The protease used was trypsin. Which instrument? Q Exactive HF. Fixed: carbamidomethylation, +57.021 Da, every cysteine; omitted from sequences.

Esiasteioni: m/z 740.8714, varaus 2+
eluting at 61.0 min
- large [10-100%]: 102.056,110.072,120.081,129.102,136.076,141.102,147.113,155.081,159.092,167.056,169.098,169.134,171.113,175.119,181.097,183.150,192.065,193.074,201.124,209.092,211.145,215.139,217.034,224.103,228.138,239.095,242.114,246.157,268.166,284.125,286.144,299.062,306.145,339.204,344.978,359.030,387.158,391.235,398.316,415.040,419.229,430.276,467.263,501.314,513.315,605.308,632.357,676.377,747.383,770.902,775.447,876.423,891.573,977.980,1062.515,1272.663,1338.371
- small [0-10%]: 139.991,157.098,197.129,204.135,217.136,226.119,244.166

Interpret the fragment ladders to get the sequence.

The precursor is at m/z 740.8714, its charge is 2+, and its neutral mass is 1479.728 Da.

Take water plus a proton (19.018) as the start and read the y series from the C-terminus:
y1 175.119: +156.101 = R
y2 246.157: +71.038 = A
y4 430.276: +184.119 = perhaps A + L/I (order unknown)
y5 501.314: +71.038 = A
y6 632.357: +131.043 = M
y7 747.383: +115.026 = D
y8 876.423: +129.040 = E
From: last y ion; to: whole peptide (MH+); difference: 604.31 = unidentified residues

b series from the N-terminal end, starting value H+ (1.007):
b2 209.092: +208.085 = perhaps A + H (order unknown)
b3 306.145: +97.053 = P
b4 419.229: +113.084 = L/I
b5 605.308: +186.079 = W

What the steps support is [gap 208.085]PLWEDMA[gap 184.119]AR; they leave the rest open. Any L could be I.

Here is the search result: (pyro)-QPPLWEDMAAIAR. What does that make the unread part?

- (pyro)-QP: calculated 208.085, observed 208.085
- AI: calculated 184.121, observed 184.119
The peptide's calculated mass is 1479.718 Da.

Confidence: 99%
Annotation: 102.056 = Imm-E, 159.092 = Imm-W, 175.119 = y1, 181.097 = a2, 192.065 = b2-17, 209.092 = b2, 246.157 = y2, 306.145 = b3, 391.235 = a4, 419.229 = b4, 430.276 = y4, 501.314 = y5, 605.308 = b5, 632.357 = y6, 747.383 = y7, 876.423 = y8